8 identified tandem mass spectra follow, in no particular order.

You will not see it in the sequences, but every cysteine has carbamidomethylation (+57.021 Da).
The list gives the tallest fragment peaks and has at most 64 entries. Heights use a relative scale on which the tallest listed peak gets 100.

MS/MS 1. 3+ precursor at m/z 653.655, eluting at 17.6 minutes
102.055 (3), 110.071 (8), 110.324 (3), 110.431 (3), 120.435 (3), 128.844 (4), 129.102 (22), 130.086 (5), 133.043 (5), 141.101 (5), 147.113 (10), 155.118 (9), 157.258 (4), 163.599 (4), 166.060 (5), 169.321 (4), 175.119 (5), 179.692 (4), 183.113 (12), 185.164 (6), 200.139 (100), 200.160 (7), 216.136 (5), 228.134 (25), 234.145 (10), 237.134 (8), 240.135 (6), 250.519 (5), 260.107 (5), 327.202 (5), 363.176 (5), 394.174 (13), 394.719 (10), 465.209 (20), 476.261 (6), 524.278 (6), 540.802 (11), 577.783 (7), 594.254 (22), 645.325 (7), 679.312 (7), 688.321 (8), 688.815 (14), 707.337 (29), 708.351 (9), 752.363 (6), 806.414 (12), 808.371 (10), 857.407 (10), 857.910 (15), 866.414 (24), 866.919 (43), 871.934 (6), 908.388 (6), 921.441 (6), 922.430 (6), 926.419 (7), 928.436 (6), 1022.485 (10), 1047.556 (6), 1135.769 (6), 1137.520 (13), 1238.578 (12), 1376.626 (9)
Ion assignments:
mz,ion
147.113,y1
234.145,y2
394.174,y3
465.209,y4
594.254,y5
707.337,y6
806.414,y7
921.441,y8
1022.485,y9
1137.520,y10
1238.578,y11
688.321,y12^2
752.363,y13^2
866.414,y15^2
228.134,b2
327.202,b3
129.102,y1-18
130.086,y1-17
216.136,y2-18
679.312,y12-18^2
808.371,y14-17^2
857.407,y15-18^2
857.910,y15-17^2
200.139,a2
102.055,imm. E
110.071,imm. H
133.043,imm. C(cam)
866.919,y15^2 isotope
Sequence: NIVEKHTDTDVLEACSK
Probability: 99%
Modified residues: only the fixed ones | Chemical formula: C81H135N23O31S | Protein match: Cohesin subunit SA-2 (STAG2, Q8N3U4)

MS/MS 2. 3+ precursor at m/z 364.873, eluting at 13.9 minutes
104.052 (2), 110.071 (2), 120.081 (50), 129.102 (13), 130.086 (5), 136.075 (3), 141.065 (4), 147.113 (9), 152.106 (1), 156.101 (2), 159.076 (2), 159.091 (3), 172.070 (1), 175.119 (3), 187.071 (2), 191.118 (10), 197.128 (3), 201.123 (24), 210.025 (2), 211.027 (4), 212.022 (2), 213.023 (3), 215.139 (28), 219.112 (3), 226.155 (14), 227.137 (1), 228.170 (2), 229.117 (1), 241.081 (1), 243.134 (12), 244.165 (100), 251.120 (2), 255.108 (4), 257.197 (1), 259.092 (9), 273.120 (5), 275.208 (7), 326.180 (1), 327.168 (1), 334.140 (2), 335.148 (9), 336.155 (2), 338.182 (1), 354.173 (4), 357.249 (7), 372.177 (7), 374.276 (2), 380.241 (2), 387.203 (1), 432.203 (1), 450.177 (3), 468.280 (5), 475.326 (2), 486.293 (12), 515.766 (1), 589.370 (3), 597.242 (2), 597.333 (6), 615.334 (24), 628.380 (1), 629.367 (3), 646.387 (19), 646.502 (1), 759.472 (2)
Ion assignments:
mz,ion
147.113,y1
275.208,y2
374.276,y3
475.326,y4
589.370,y5
646.387,y6
759.472,y7
380.241,y7^2
219.112,b2
334.140,b3
129.102,y1-18
130.086,y1-17
257.197,y2-18
357.249,y3-17
628.380,y6-18
629.367,y6-17
191.118,a2
255.108,GNT-18 internal
273.120,GNT internal
120.081,imm. F
Sequence: FADIGNTVKK
Probability: 99%
Modified residues: none | Chemical formula: C49H81N13O15 | Protein match: Uridine 5'-monophosphate synthase (UMPS, P11172)

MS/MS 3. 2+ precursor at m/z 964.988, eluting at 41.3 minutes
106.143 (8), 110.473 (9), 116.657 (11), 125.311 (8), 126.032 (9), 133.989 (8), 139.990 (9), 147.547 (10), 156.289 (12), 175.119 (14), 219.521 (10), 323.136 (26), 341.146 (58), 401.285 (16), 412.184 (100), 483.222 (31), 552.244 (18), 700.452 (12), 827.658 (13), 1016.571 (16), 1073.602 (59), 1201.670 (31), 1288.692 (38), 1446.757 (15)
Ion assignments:
mz,ion
175.119,y1
401.285,y3
1016.571,y10
1073.602,y11
1201.670,y12
1288.692,y13
1446.757,y15
341.146,b3
412.184,b4
483.222,b5
323.136,b3-18
552.244,b6-18
Sequence: [-17.0265]-QTQAASASQGSASAAEVLLR
Probability: 90%
Modified residues: cyclisation to pyroglutamate on the N-terminus | Chemical formula: C79H133N25O31 | Protein match: BOS complex subunit NCLN (NCLN, Q969V3)

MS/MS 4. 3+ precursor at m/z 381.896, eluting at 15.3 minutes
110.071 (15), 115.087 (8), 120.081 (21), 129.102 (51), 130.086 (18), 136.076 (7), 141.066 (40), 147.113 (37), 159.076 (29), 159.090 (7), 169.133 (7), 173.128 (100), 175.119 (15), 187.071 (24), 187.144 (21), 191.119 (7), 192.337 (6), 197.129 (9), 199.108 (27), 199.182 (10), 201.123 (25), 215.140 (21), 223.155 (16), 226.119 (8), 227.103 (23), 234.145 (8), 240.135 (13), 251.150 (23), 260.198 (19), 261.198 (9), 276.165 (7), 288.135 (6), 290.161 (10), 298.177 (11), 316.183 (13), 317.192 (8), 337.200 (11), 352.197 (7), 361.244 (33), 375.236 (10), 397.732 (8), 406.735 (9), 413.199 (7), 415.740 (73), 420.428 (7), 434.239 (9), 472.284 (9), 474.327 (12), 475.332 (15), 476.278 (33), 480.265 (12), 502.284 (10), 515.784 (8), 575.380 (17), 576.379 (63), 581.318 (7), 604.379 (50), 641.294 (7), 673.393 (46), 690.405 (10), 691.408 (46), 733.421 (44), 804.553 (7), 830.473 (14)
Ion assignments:
mz,ion
175.119,y1
276.165,y2
375.236,y3
476.278,y4
604.379,y5
733.421,y6
830.473,y7
415.740,y7^2
472.284,y8^2
201.123,b2
406.735,y7-18^2
173.128,a2
Sequence: SLLPEKTVTR
Probability: 99%
Modified residues: none | Chemical formula: C50H90N14O16 | Protein match: Small ribosomal subunit protein uS9m (MRPS9, P82933)

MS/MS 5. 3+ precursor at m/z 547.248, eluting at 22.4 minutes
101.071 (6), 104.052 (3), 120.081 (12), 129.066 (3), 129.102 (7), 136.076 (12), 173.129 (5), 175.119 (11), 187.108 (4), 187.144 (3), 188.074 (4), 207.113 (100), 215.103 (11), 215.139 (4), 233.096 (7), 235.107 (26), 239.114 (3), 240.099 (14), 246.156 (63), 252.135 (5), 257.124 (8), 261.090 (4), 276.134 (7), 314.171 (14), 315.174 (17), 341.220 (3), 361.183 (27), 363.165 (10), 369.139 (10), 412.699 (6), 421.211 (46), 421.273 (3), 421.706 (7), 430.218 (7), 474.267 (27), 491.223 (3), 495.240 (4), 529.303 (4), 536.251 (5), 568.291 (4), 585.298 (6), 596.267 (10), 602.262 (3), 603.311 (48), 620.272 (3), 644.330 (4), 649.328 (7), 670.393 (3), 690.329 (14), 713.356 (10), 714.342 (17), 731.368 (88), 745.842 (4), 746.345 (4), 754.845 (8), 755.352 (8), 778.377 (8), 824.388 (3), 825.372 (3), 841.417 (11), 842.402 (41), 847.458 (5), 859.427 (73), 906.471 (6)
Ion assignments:
mz,ion
175.119,y1
536.251,y4
649.328,y5
778.377,y6
906.471,y7
568.291,y9^2
690.329,y11^2
754.845,y12^2
261.090,b2
745.842,y12-18^2
233.096,a2
101.071,imm. Q
104.052,imm. M
746.345,y12-18^2 isotope
755.352,y12^2 isotope
Sequence: MEDETQKELETMR
Probability: 90%
Modified residues: none | Chemical formula: C65H110N18O27S2 | Protein match: Phosphatidylinositol transfer protein beta isoform (PITPNB, P48739)

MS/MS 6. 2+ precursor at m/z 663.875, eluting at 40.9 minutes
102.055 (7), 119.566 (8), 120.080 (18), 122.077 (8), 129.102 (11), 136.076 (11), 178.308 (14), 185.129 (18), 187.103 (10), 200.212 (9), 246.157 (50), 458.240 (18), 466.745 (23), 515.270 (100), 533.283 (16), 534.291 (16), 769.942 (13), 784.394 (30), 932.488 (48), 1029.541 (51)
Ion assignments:
mz,ion
246.157,y2
458.240,y4
932.488,y8
466.745,y8^2
1029.541,y9
515.270,y9^2
185.129,b2
136.076,imm. Y
Sequence: LALPPYLTPDAR
Probability: 90%
Modified residues: none | Chemical formula: C62H99N15O17 | Protein match: Ribosomal protein S6 kinase beta-2 (RPS6KB2, Q9UBS0)

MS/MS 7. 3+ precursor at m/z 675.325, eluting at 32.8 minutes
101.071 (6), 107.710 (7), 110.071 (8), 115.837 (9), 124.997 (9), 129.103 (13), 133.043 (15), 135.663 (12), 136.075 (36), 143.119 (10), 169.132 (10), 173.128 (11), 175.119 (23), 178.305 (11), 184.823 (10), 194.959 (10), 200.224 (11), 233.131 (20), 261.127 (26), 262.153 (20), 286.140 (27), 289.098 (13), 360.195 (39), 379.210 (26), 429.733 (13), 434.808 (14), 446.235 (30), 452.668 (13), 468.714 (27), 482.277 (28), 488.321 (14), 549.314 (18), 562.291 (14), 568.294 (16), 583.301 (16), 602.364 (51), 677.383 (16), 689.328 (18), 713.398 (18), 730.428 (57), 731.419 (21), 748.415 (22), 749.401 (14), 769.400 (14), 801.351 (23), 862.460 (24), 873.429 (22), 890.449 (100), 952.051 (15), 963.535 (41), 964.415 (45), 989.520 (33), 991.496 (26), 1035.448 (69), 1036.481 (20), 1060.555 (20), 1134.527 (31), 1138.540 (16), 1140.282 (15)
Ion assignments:
mz,ion
175.119,y1
262.153,y2
488.321,y4
602.364,y5
730.428,y6
890.449,y7
989.520,y8
1060.555,y9
801.351,b7
964.415,b8
1035.448,b9
1134.527,b10
713.398,y6-17
873.429,y7-17
289.098,CQ internal
101.071,imm. Q
110.071,imm. H
133.043,imm. C(cam)
136.075,imm. Y
Sequence: ATVDHNYYAVCQNLLSR
Probability: 99%
Modified residues: only the fixed ones | Chemical formula: C87H134N26O28S | Protein match: Divergent protein kinase domain 2A (DIPK2A, Q8NDZ4)

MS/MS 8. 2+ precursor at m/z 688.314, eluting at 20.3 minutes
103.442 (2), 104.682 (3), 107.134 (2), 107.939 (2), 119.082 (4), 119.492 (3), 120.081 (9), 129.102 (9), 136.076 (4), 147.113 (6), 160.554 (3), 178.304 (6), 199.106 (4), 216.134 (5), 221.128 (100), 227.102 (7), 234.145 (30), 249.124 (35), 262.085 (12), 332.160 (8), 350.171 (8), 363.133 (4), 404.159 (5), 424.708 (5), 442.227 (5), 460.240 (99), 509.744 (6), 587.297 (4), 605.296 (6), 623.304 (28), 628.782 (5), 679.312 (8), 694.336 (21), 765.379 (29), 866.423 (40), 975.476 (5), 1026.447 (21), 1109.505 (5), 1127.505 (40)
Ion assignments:
mz,ion
147.113,y1
234.145,y2
460.240,y4
623.304,y5
694.336,y6
765.379,y7
866.423,y8
1127.505,y10
249.124,b2
350.171,b3
129.102,y1-18
216.134,y2-18
442.227,y4-18
605.296,y5-18
424.708,y8-18^2
628.782,y11-18^2
332.160,b3-18
221.128,a2
679.312,precursor-18^2
199.106,PE-28 internal
227.102,PE internal
262.085,TC internal
363.133,TCT internal
404.159,CTAA internal
120.081,imm. F
136.076,imm. Y
Sequence: TFTCTAAYPESK
Probability: 99%
Modified residues: only the fixed ones | Chemical formula: C60H90N14O21S | Protein match: Immunoglobulin heavy constant alpha 1 (IGHA1, P01876)

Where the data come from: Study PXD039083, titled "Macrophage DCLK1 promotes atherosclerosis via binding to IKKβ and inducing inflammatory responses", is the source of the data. This one is from Homo sapiens. The sample: strain: HEK293T; material: cell lysate immunoprecipitate; genotype: Flag-DCLK1 overexpression; extract: co-immunoprecipitation. Digestion enzyme: trypsin. The spectra come from Q Exactive Plus, and fragmentation was by HCD.